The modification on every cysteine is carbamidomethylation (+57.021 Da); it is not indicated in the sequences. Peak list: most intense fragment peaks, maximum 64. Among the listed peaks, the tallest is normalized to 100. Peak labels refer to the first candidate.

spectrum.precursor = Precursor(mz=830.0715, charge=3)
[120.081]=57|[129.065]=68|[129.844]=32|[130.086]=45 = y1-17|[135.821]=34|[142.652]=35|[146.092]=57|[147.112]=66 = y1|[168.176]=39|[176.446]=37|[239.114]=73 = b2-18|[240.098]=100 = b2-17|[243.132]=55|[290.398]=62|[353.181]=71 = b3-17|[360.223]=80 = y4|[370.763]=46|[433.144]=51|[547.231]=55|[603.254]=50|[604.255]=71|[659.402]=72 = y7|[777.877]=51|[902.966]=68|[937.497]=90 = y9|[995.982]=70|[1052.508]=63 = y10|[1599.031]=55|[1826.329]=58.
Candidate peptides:
1. QQLEGQLEMLEHDYDSLVAAAK (possible)
Measured neutral mass: 2487.193 Da

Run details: The study covers Spodoptera frugiperda and Trichoplusia ni. The sample: strain: High Five; material: cells; extract: tryptic peptides, high pH reversed-phase prefractionated; method: MaxQuant Andromeda peak list, HCD FTMS. The proteins underwent trypsin digestion. Processing: isotope clusters collapsed and converted to charge 1; other peaks left as measured.